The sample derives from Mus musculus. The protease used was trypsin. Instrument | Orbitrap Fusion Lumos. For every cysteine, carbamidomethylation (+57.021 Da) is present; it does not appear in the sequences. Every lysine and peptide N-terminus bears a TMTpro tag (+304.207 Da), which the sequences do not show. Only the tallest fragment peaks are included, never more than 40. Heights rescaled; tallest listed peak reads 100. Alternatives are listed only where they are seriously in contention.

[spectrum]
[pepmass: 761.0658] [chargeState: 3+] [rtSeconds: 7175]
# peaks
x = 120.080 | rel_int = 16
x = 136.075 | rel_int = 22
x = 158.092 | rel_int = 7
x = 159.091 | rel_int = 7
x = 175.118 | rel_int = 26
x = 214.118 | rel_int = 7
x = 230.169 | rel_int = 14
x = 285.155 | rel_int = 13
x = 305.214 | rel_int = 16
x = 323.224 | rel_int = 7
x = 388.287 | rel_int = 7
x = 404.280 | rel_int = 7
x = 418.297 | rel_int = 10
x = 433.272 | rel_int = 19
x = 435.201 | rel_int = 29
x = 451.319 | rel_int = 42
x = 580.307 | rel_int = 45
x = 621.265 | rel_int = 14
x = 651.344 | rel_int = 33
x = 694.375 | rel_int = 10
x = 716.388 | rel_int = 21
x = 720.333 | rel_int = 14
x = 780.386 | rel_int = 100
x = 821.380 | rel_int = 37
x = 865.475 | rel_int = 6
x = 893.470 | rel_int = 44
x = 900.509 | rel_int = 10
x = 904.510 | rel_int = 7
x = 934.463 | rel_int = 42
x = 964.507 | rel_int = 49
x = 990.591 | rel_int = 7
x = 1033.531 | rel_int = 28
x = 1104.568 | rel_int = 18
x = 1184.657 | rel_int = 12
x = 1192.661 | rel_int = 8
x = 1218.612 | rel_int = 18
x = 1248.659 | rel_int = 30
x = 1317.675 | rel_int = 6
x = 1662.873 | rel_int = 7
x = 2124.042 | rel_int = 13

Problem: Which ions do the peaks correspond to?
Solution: 175.118 = y1 | 435.201 = y3 | 621.265 = y5 | 720.333 = y6 | 821.380 = y7 | 934.463 = y8 | 1033.531 = y9 | 1104.568 = y10 | 1218.612 = y11 | 1317.675 = y12 | 433.272 = b1 | 580.307 = b2 | 651.344 = b3 | 780.386 = b4 | 893.470 = b5 | 964.507 = b6 | 1248.659 = b9 | 158.092 = y1-NH3 | 716.388 = b4-CH4SO | 900.509 = b6-CH4SO | 1184.657 = b9-CH4SO | 865.475 = a5 | 214.118 = int VN | 285.155 = int AVN | 305.214 = tag ion

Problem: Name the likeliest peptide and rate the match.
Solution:
  QM(ox)AEIAVNAVLTVADMER, almost certain, 99%

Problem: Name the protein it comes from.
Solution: T-complex protein 1 subunit epsilon (Cct5, P80316), residues 184 to 201.

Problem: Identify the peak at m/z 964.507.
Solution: That peak, m/z 964.507, is b6: the first 6 residues (QMAEIA), charge 1+.